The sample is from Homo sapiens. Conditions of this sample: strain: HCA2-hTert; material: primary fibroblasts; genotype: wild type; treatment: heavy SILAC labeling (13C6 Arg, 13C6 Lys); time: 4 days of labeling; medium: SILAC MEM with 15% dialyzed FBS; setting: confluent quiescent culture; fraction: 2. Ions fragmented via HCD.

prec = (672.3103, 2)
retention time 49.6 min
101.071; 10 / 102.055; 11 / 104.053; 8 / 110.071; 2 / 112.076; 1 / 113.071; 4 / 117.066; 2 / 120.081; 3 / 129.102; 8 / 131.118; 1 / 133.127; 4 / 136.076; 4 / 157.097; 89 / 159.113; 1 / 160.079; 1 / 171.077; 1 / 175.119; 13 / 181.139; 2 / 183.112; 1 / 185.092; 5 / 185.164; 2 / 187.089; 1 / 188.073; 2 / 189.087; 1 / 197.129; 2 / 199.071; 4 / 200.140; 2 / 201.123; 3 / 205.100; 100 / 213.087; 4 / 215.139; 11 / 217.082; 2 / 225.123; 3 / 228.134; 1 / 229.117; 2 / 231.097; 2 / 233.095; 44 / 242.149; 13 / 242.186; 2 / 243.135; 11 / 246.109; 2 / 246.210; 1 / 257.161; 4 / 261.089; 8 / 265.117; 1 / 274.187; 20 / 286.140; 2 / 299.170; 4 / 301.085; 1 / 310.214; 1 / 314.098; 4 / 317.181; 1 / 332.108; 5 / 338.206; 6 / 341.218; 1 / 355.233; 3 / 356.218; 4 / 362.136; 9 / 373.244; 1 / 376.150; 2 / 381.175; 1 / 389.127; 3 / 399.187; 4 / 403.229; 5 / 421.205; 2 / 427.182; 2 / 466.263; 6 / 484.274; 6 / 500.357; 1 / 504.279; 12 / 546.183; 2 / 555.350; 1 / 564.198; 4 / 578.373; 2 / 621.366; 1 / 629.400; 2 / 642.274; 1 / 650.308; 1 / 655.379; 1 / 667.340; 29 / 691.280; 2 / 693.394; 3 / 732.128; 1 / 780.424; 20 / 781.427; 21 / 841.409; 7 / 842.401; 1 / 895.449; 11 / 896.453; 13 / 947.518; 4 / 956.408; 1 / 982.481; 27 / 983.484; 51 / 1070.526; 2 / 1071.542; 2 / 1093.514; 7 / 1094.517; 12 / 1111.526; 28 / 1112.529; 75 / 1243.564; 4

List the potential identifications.
TMESDIYTEVR
How sure: 99%

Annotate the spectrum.
102.055 is immonium E, 104.053 is immonium M, 136.076 is immonium Y, 175.119 is y1, 189.087 is internal ES-CO, 199.071 is internal ES-H2O, 201.123 is internal DI-CO, 205.100 is a2, 213.087 is internal TE-H2O, 217.082 is internal ES, 229.117 is internal DI, 231.097 is internal TE, 233.095 is b2, 257.161 is y2-NH3, 261.089 is internal ME, 265.117 is internal YT, 274.187 is y2, 314.098 is internal ESD-H2O, 332.108 is internal ESD, 362.136 is b3, 403.229 is y3, 504.279 is y4, 546.183 is b5-H2O, 564.198 is b5, 650.308 is y5-NH3, 667.340 is y5, 780.424 is y6, 895.449 is y7, 982.481 is y8, 1093.514 is y9-H2O, 1111.526 is y9